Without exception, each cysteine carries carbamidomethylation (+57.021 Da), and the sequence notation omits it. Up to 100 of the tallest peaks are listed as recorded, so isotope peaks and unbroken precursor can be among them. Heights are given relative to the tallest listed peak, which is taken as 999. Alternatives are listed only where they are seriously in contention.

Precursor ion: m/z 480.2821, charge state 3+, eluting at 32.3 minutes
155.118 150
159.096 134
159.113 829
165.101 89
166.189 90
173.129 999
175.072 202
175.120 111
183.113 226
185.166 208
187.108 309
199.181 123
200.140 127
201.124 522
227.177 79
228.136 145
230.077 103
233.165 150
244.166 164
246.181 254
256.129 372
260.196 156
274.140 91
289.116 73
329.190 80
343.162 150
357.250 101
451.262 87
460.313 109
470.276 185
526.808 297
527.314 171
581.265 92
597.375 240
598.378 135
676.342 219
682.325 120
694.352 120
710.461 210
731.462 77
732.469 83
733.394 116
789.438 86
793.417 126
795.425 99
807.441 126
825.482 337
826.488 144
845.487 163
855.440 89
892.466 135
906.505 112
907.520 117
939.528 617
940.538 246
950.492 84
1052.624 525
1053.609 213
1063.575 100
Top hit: LSSVLNDIHTIVK
Estimated probability: 99%
Molecular formula: C64H111N17O20
Calculated mass: 1437.8191 Da
Precursor error: +3.7 ppm
Explained intensity: 50%
Bonds covered: 8 of 12
Stretches of unproven order: L1-S2, S3-V4, T10-I11, V12-K13
Peak annotations: 173.129: a2+ | 183.113: b2-H2O+ | 201.124: b2+ | 246.181: y2+ | 256.129: internal-SSV-H2O | 274.140: internal-SSV | 343.162: internal-LND | 460.313: y4+ | 470.276: y8++ | 526.808: y9++ | 527.314: y9++ 13C | 597.375: y5+ | 598.378: y5+ 13C | 710.461: y6+ | 825.482: y7+ | 826.488: y7+ 13C | 939.528: y8+ | 940.538: y8+ 13C | 1052.624: y9+

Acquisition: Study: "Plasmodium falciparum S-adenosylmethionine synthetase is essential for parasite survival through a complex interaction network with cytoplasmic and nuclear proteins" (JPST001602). Sample details: organism: Plasmodium falciparum; strain: NF54; extract: streptavidin pull-down of biotinylated proteins; method: nanoLC-MS/MS Orbitrap Exploris 480 DDA positive mode. Proteolytic enzyme: trypsin. Method used for fragmentation: HCD.